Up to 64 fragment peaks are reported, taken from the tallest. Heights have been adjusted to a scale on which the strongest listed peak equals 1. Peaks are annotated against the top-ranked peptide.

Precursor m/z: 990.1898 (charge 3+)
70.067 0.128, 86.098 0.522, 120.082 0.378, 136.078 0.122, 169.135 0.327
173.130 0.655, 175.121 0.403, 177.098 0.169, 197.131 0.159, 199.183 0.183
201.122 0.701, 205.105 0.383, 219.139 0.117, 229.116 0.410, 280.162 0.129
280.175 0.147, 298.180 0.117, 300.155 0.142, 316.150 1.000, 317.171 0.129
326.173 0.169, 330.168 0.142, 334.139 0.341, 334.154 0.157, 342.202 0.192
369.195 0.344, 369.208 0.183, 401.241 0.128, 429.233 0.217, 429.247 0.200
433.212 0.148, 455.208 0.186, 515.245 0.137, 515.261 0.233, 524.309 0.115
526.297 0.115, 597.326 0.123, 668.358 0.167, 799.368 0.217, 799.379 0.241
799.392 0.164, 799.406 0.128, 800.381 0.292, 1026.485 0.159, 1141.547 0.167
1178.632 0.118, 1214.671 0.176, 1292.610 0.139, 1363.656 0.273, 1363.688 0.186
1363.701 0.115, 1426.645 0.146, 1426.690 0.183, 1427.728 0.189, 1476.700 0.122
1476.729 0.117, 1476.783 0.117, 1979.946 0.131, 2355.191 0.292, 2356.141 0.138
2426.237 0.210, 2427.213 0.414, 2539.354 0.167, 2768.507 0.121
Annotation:
- y1, 175.121
- y4, 515.261
- y11, 1292.610
- y12, 1363.656
- y13, 1476.729
- y22++, 1178.632
- y26, 2768.507
- b2, 201.122
- b3, 316.150
- b4, 429.233
- b5-H2O, 524.309
- a2, 173.130
- a4, 401.241
- int VEA, 300.155
- int TVE, 330.168
- int DLI, 342.202
- int PVTVEA, 597.326
- Imm-P, 70.067
- Imm-L/I, 86.098
- Imm-F, 120.082
Proposed sequence: TVDLIAPVTVEALGLIASGQKEFTPQDR 90%
PTMs: none
Molecular formula: C132H218N34O43
Theoretical neutral mass: 2967.5917 Da
Matched intensity: 41%
Bond coverage: 9 of 27
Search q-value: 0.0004
Order not fixed by the main ion series: T1-V2, I5-A6, P7-L15, S18-T24, P25-D27

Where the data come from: Sample from Streptomyces globisporus. The enzyme used for digestion was trypsin. What were the spectra measured on? TripleTOF 5600.